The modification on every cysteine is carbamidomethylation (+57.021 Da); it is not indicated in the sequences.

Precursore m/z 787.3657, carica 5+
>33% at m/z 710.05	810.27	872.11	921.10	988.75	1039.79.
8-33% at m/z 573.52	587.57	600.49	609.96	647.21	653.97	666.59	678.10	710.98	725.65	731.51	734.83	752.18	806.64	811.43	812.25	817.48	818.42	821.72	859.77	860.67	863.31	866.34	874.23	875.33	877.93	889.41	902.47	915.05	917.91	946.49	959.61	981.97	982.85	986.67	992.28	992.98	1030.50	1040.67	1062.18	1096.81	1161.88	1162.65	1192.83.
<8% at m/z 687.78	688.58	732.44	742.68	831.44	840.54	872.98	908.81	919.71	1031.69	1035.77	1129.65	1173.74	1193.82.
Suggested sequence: VKDMENLEDVFYQMIDESQSLSLCGM[+15.9949]VWEHRK
Reliability: high, 90%
PTMs: oxidation on M26; Chemical formula: C169H262N44O56S4; Calculated monoisotopic mass: 3931.7889 Da; Mass error: +0.8 ppm; Bonds covered: 8 of 31; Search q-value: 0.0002; Protein: Complement factor B (CFB, P00751); Location: 455-486; Precursor neutral mass: 3931.792 Da; Order taken from the database: V1-E8, D9-V10, F11-Q13, M14-I15, E17-Q19, S20-L21, S22-L23, C24-K32
Fragment annotation: 587.57 [b_10++]; 609.96 [y_9++]; 710.05 [y_11++]; 806.64 [b_13++]; 810.27 [y_13++]; 872.11 [b_14++ or y_21+++]; 921.10 [y_22+++]; 959.61 [b_8+]; 981.97 [y_16++]; 992.28 [y_24+++]; 1039.79 [y_17++]; 1161.88 [y_19++]; 1173.74 [b_10+]

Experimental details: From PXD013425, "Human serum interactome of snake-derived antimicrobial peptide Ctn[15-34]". Sample origin: Homo sapiens. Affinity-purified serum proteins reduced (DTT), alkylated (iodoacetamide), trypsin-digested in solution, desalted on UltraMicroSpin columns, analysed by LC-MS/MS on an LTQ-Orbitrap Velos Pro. Protease used: trypsin. The spectra come from LTQ Orbitrap Velos, and fragmentation was by CID. MS2 resolution: low (0.5 m/z tolerance).